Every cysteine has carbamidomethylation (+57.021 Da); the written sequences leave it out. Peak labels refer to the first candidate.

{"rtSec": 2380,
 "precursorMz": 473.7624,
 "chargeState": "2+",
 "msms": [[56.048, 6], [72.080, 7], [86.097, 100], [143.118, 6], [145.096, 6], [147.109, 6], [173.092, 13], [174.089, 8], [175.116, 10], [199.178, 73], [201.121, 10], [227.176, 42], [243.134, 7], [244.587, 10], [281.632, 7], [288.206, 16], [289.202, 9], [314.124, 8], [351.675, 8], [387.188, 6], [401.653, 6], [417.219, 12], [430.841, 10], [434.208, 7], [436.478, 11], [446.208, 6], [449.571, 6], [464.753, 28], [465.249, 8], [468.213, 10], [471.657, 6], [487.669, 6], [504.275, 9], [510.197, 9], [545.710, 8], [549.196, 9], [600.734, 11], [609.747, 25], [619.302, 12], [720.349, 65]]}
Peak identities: {"86.097": "immonium L/I", "175.116": "y1", "199.178": "a2", "227.176": "b2", "351.675": "y6-H2O^2", "417.219": "y7^2", "464.753": "prec-H2O^2", "465.249": "prec-NH3^2", "504.275": "y4", "619.302": "y5", "720.349": "y6"}
Matches: {"LLTDTDIR": "near certain, 99%"}
Molecular formula: C40H71N11O15 | Monoisotopic mass: 945.5131 Da | Intensity explained: 59% | Bonds covered: 5 of 7 | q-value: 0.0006 | Protein: AsnC family transcriptional regulator (lrp, I3R177) | Observed mass: 945.510 Da | Order taken from the database: T5-I7

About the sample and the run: The sample comes from Haloferax mediterranei ATCC 33500. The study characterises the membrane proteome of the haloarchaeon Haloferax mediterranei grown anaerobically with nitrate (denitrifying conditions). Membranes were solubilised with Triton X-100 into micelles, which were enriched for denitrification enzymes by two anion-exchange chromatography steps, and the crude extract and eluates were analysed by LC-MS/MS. Conditions of this sample: strain: R-4 (ATCC 33500); material: membrane fraction (detergent micelles); genotype: wild type; treatment: anaerobic with 50 mM nitrate (denitrifying); time: 6 days anaerobic incubation; medium: 20% salt water with 0.5% yeast extract; extract: Triton X-100 solubilised membrane proteins; method: reversed-phase peptide LC, positive ESI QTOF, Auto MS/MS. The sample was digested using trypsin. Fragmentation mode: CID.